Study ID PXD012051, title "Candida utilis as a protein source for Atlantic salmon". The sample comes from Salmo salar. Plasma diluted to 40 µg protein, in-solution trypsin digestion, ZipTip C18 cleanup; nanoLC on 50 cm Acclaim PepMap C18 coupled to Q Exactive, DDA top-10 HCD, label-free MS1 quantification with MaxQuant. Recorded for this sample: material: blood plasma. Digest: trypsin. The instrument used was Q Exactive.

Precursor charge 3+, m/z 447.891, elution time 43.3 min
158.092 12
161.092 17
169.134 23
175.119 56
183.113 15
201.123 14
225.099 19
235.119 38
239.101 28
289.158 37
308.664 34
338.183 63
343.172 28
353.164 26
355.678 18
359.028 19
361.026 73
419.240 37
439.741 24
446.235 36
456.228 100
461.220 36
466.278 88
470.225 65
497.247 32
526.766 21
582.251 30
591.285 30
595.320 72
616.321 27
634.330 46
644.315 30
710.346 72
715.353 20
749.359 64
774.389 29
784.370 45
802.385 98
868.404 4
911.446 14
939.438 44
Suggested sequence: ADRPGFASHLEAA
Probability correct: 0.99
Alternatives: none in contention
Molecular formula: C58H88N18O19 | Calculated mass: 1340.6473 Da | Intensity explained: 38% | Cleavages seen: 8 of 12 | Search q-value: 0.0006 | Organism: Salmo salar | Neutral mass: 1340.651 Da
Peak assignments:
* 802.385 = b8
* 470.225 = b9++
* 338.183 = int SHL
* 784.370 = b8-H2O
* 939.438 = b9
* 461.220 = b9-H2O++
* 497.247 = b5
* 644.315 = b6
* 591.285 = b11++
* 774.389 = a8
* 343.172 = b3
* 616.321 = a6
* 526.766 = b10++
* 715.353 = b7
* 161.092 = y2
* 911.446 = a9